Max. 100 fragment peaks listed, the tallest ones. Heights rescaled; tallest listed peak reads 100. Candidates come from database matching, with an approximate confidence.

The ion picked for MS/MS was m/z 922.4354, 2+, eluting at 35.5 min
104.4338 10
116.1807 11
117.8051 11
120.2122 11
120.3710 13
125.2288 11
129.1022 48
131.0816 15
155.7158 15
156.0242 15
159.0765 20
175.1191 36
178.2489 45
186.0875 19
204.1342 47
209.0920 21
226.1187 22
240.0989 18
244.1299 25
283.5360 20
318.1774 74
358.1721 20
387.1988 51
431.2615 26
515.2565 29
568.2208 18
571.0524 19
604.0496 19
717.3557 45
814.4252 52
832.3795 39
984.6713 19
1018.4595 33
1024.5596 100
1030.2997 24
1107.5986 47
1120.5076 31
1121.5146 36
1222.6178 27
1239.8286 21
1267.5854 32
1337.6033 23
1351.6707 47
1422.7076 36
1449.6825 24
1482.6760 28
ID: DKNAEDM[Oxidation]PLWIQPDR, confident, 98%
Modifications: oxidation on M7; Elemental formula: C79H122N22O27S; Calculated monoisotopic mass: 1842.8570 Da; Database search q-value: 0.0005; Measured neutral mass: 1842.856 Da; Residues whose order the peaks leave open: D1-K2, A4-M7, P8-L9, W10-I11, P13-D14
Assignments: y1 (175.1191); b2-H2O (226.1187); b2 (244.1299); b3 (358.1721); y3 (387.1988); y4 (515.2565); y6 (814.4252); y8 (1024.5596); y9-CH4SO (1107.5986); y10-CH4SO (1222.6178); y11-CH4SO (1351.6707); y12-CH4SO (1422.7076)
Looks chimeric with: GTSNGGTFTWDGNDLNGK/2 at m/z 920.91, with b2 (159.0765); y2 (204.1342); y3 (318.1774); y4 (431.2615); y7 (717.3557); y8 (832.3795); y9 (1018.4595)

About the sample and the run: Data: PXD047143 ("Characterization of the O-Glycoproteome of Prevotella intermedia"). Sample origin: Prevotella intermedia ATCC 25611 = DSM 20706. Enzyme used for proteolysis: trypsin. Run on Orbitrap Fusion Lumos.